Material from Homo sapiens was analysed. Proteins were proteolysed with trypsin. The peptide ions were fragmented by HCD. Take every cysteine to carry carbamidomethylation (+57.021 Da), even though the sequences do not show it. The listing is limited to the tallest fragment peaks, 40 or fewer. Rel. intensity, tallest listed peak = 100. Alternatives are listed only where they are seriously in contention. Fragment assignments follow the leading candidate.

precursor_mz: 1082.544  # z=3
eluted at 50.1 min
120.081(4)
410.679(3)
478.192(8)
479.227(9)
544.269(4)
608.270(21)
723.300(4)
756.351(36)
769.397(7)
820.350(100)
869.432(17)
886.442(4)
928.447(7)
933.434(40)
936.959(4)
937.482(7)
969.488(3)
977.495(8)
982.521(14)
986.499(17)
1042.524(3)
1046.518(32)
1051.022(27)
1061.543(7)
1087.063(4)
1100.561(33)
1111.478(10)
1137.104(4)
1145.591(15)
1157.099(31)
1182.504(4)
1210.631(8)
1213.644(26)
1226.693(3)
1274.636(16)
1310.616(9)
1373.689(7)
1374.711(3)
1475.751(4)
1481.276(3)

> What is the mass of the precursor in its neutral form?
M = (m/z − 1.00728) × 3 = 3244.610 Da.

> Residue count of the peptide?
Its length is 28 residues.

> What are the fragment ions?
y4 479.227, y5 +E 608.270, y6 +D 723.300, y7 +P 820.350, y7++ 410.679, y8 +L 933.434, y9 +L 1046.518, y10 +V 1145.591, y11 +E 1274.636, y12 +V 1373.689, b4 478.192, b9 1111.478, b11 +AK 1310.616, b13++ +KV 769.397, b15++ +SF 886.442, b16++ +T 936.959, b17++ +V 986.499, b18++ +E 1051.022, b19++ +V 1100.561, b20++ +L 1157.099, b21++ +L 1213.644, y5-CH4SO 544.269, y7-CH4SO 756.351, y8-CH4SO 869.432, y9-CH4SO 982.521, y11-CH4SO 1210.631, b16-NH3++ 928.447, b17-H2O++ 977.495, imm(F) 120.081

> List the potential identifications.
FDNTYSFVHAKKVSFTVEVLLPDEGM(ox)QK (near certain, 99%)

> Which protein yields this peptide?
SEC14-like protein 3 (SEC14L3, Q9UDX4), residues 365 to 392.

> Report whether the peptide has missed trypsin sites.
Cleavage did not occur after K11 and K12; the total is 2.